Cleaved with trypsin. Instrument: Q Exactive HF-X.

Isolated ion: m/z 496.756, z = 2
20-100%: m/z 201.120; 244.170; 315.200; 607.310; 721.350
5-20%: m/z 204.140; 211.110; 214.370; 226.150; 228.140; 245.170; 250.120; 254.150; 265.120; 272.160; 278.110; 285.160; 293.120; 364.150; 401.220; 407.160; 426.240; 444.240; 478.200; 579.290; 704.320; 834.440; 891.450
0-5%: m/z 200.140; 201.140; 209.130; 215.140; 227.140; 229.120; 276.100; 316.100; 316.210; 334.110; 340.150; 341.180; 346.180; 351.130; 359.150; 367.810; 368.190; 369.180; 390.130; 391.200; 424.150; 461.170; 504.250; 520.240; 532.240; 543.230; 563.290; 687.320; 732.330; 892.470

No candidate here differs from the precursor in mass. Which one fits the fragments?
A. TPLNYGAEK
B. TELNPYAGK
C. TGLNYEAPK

Option C. Count of matched b and y ions: 2 for A, 1 for B and 8 for C.

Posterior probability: 99%
Fragment ions: 244.170 y2; 315.200 y3; 444.240 y4; 607.310 y5; 721.350 y6; 834.440 y7; 891.450 y8; 272.160 b3; 227.140 y2-NH3; 426.240 y4-H2O; 704.320 y6-NH3; 254.150 b3-H2O; 368.190 b4-H2O; 369.180 b4-NH3; 532.240 b5-NH3; 732.330 b7-NH3; 364.150 YEA internal; 391.200 LNY internal; 520.240 LNYE internal